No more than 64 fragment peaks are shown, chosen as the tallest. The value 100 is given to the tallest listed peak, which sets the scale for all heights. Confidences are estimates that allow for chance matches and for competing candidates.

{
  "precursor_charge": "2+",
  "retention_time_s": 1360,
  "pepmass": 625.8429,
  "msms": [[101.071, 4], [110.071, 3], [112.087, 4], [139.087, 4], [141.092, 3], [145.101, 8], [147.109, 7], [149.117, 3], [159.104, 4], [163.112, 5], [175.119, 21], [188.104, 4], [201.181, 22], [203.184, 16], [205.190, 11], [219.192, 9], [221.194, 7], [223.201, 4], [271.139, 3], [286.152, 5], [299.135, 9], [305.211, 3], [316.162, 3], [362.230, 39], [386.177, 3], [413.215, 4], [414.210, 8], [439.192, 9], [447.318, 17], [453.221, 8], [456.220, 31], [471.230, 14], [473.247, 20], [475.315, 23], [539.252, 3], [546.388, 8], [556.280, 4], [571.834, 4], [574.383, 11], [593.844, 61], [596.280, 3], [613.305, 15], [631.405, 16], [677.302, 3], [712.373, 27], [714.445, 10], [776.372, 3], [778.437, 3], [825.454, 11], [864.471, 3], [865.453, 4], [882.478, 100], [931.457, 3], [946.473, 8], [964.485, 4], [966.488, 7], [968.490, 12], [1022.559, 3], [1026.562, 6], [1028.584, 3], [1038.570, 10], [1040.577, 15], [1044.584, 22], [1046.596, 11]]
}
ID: [+304.2054]-GIVGM[+15.9949]P[+15.9949]GQR [75%]; or other [25%]
Peak assignments:
175.119: y1+
473.247: y4+
677.302: y6+
776.372: y7+
362.230: b1+
475.315: b2+
574.383: b3+
631.405: b4+
778.437: b5+
286.152: y2-NH3+
456.220: y4-NH3+
556.280: y5-CH4SO+
613.305: y6-CH4SO+
712.373: y7-CH4SO+
825.454: y8-CH4SO+
714.445: b5-CH4SO+
447.318: a2+
546.388: a3+
593.844: p-CH4SO++
299.135: P[+15.9949]GQ internal
101.071: immonium Q
112.087: immonium R-NH3
305.211: cleaved tag

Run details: Origin (species): Capra hircus. The sample: strain: Anhui white goat; material: ovary; itraq mix: prepubertal and pubertal ovaries. Digestion protease: trypsin. Acquired on Q Exactive HF.